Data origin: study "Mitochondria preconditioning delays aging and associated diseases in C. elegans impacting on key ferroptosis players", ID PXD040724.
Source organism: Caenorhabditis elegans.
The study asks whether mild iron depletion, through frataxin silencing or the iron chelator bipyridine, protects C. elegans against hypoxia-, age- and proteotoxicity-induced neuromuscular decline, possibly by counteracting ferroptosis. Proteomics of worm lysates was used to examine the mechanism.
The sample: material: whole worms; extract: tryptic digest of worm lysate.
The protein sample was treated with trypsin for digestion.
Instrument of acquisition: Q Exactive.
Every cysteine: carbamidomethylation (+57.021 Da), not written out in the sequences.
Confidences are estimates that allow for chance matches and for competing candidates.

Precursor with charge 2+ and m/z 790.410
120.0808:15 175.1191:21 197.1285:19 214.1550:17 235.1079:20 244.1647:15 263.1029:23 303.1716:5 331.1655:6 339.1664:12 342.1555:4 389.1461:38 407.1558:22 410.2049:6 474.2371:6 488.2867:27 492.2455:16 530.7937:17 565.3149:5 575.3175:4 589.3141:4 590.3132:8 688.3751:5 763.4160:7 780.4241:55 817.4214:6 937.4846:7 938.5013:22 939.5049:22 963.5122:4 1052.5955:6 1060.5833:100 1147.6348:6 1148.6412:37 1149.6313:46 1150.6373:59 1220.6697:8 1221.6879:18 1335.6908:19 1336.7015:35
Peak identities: imm. F at 120.0808 | a2 at 235.1079 | y2 at 244.1647 | b2 at 263.1029 | b4-H2O at 389.1461 | b4 at 407.1558 | y4 at 488.2867 | y9++ at 530.7937 | y6 at 763.4160 | y9 at 1060.5833
Top candidate: DFSGIPSLFQPFPK (confidence 0.99)
PTMs: none; Calculated mass: 1578.8082 Da; Bonds covered: 6 of 13; From protein: C-type lectin domain-containing protein (clec-150, O44871); Protein's organism: Caenorhabditis elegans